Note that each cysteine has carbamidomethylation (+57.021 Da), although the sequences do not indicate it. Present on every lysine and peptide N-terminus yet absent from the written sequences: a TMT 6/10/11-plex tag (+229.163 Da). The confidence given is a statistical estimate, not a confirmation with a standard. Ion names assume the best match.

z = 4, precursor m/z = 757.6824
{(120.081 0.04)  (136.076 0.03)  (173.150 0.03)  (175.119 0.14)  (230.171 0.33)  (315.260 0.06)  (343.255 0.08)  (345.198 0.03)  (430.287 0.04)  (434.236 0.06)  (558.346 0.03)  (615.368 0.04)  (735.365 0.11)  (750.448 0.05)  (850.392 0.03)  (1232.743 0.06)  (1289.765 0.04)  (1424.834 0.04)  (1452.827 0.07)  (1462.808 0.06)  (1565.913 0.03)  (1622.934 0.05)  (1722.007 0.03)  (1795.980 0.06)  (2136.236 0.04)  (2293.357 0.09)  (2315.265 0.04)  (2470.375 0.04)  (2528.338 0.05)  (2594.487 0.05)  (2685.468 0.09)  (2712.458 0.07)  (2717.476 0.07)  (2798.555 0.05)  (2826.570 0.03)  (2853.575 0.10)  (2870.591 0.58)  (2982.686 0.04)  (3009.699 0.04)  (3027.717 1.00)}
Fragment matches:
- prec, 3027.717
- cleaved tag, 230.171
- y1, 175.119
- y7, 735.365
- y21, 2685.468
- b15, 2293.357
- b1, 343.255
- b9, 1452.827
- a1, 315.260
- b7, 1232.743
- y12, 1462.808
- y15, 1795.980
- y4, 434.236
- b11, 1622.934
- b18, 2594.487
- y19, 2470.375
- b8, 1289.765
- a9, 1424.834
- b2, 430.287
- b4, 615.368
- b10, 1565.913
- b3, 558.346
- Imm-Y, 136.076
- b12, 1722.007
- y8, 850.392
Best hit: ISQGPYKGYIGVVKDATESTAR (confidence 99%)
Modifications: only the fixed ones
Elemental formula: C127[13C]12H226N31[15N]3O40
Cleavages seen: 14 of 21
From protein: Transcription elongation factor SPT5 (SUPT5H, O00267)
Organism: Homo sapiens
Residues whose order the peaks leave open: P5-K7, V13-K14, A16-E18, S19-A21

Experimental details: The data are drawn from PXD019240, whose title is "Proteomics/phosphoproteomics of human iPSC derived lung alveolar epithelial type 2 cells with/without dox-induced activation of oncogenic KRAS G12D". Derived from Homo sapiens. The sample: strain: iPSC line with NKX2-1 GFP and SFTPC tdTomato reporters; material: iPSC-derived alveolar epithelial type 2 cells; genotype: doxycycline-inducible KRAS G12D in AAVS1; extract: whole proteome; tmt mix: doxycycline vs vehicle. The proteins were cleaved with trypsin. The instrument was Q Exactive HF-X. These are deconvoluted peaks, so an ion of higher charge, the precursor included, can appear at its 1+ m/z.